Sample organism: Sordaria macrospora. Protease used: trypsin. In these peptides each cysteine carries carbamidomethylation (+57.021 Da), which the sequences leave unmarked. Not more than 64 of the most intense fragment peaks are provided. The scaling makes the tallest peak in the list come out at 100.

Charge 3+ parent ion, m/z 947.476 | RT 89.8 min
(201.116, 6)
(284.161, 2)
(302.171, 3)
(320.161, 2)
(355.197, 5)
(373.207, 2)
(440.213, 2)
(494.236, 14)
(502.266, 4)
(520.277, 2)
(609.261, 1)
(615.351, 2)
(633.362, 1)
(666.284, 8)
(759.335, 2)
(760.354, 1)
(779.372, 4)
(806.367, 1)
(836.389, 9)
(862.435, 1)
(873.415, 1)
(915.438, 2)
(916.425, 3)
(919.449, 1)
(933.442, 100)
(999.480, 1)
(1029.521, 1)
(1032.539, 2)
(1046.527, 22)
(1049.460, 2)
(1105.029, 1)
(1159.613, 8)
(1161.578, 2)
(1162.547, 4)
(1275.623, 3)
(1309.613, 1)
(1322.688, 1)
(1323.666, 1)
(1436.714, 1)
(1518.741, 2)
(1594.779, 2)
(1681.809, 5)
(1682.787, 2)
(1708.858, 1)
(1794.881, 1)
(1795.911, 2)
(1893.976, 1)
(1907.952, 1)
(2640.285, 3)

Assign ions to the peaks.
494.236 -> y4; 609.261 -> y5 +D; 666.284 -> y6 +G; 779.372 -> y7 +L; 836.389 -> y8 +G; 933.442 -> y9 +P; 1046.527 -> y10 +I; 1159.613 -> y11 +I; 1322.688 -> y12 +Y; 1436.714 -> y13 +N; 2640.285 -> y24; 302.171 -> b3 +TVT; 373.207 -> b4 +A; 520.277 -> b5 +F; 633.362 -> b6 +I; 1161.578 -> b11; 1518.741 -> b14 +DKN; 1681.809 -> b15 +Y; 1794.881 -> b16 +I; 915.438 -> y9-H2O; 284.161 -> b3-H2O; 355.197 -> b4-H2O; 502.266 -> b5-H2O; 615.351 -> b6-H2O; 1029.521 -> b10-NH3; 320.161 -> internal-TAF; 440.213 -> internal-PGLGD

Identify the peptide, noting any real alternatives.
TVTAFIDQGLDDKNYIIPGLGDFGDR
Confidence in the match: 99%
Competing matches: none

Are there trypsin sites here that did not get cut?
1 missed, following K13.

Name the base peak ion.
The ion observed at m/z 933.442 is y9. It represents the last 9 residues (PGLGDFGDR), charge 1+.

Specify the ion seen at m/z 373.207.
Assignment for m/z 373.207: b4, i.e. the first 4 residues (TVTA), charge 1+.

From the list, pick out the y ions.
y4, y5, y6, y7, y8, y9, y10, y11, y12, y13 and y24.